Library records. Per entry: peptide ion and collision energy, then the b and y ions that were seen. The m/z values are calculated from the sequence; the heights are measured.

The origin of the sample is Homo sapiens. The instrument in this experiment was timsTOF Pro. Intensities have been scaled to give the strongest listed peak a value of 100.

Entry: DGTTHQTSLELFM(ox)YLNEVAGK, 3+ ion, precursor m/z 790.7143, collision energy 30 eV
204.1343	46	y2
374.2398	97	y4
503.2824	68	y5
520.7577	100	y9²⁺
535.7411	23	b10²⁺
594.2919	44	y10²⁺
617.3253	61	y6
640.2686	54	b6
650.8339	74	y11²⁺
665.8173	83	b12²⁺
730.4094	33	y7
739.3350	81	b13²⁺
828.3483	33	b8
893.4727	70	y8
1040.5081	7	y9
1048.4857	61	b18²⁺
1070.4749	46	b10
1183.5590	33	b11
1187.5765	56	y10
1300.6606	32	y11
1640.7261	16	b14

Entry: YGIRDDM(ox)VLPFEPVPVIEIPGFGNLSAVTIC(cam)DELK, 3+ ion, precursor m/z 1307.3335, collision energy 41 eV
490.2773	44	b4
605.3042	78	b5
775.3714	28	b13²⁺
860.9324	93	y16²⁺
878.4288	44	y7
917.4744	92	y17²⁺
1079.5190	50	b9
1100.5715	97	b19²⁺
1136.5983	100	y21²⁺
1234.6589	52	y23²⁺
1299.1802	51	y24²⁺
1336.6750	60	b24²⁺
1648.8040	8	b14

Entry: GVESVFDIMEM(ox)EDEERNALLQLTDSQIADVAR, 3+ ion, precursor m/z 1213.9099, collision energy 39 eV
246.1561	100	y2
531.2885	67	y5
644.3726	83	y6
772.4312	47	y7
847.4196	69	b8
859.4632	43	y8
1226.5540	69	b21²⁺
1283.0959	53	b22²⁺
1331.6349	30	y23²⁺
1391.1333	77	b24²⁺

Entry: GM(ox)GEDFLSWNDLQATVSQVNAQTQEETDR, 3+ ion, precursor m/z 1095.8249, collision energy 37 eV
290.1459	37	y2
645.7997	88	y11²⁺
649.2787	62	y5
753.3450	70	y13²⁺
766.3076	70	b7
853.4030	90	y15²⁺
878.3850	100	y7
1006.4436	38	y8
1290.5920	73	y11

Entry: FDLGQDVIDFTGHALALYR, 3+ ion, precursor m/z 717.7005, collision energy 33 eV
263.1026	36	b2
338.1823	11	y2
376.1867	26	b3
422.2454	13	y7²⁺
433.2082	14	b4
450.7561	17	y8²⁺
451.2664	8	y3
501.2800	5	y9²⁺
522.3035	45	y4
561.2667	11	b5
574.8142	3	y10²⁺
632.3276	33	y11²⁺
635.3875	10	y5
676.2937	8	b6
688.8697	41	y12²⁺
706.4246	24	y6
723.3384	13	b13²⁺
738.4039	41	y13²⁺
758.8570	3	b14²⁺
775.3621	14	b7
795.9174	47	y14²⁺
815.3990	1	b15²⁺
843.4835	20	y7
850.9175	11	b16²⁺
859.9467	30	y15²⁺
888.4462	100	b8
888.4574	23	y16²⁺
900.5050	15	y8
944.9995	22	y17²⁺
1001.5527	17	y9
1002.5129	10	y18²⁺
1003.4731	3	b9
1148.6211	4	y10
1263.6481	7	y11
1308.6107	11	b12
1376.7321	8	y12

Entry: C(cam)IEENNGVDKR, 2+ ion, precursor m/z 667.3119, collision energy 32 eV
303.2139	90	y2
403.1646	69	b3
532.2072	32	b4
688.3737	65	y6
802.4166	53	y7
916.3829	100	b8

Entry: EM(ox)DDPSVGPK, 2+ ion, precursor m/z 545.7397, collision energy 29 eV
244.1656	63	y2
277.0853	68	b2
301.1870	62	y3
400.2554	100	y4
487.2875	77	y5
507.1392	55	b4
584.3402	77	y6
699.3672	21	y7
814.3941	79	y8
961.4295	27	y9

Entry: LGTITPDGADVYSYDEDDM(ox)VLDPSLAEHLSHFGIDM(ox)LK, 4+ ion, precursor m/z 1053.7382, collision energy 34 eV
385.2445	34	b4
486.2922	90	b5
692.3647	48	y6
826.4305	31	b9
905.9614	78	y16²⁺
941.4575	57	b10
1020.0170	100	y18²⁺
1040.5259	30	b11
1063.5240	70	y9
1258.0958	39	y22²⁺
1380.1306	37	y24²⁺
1453.6846	37	b14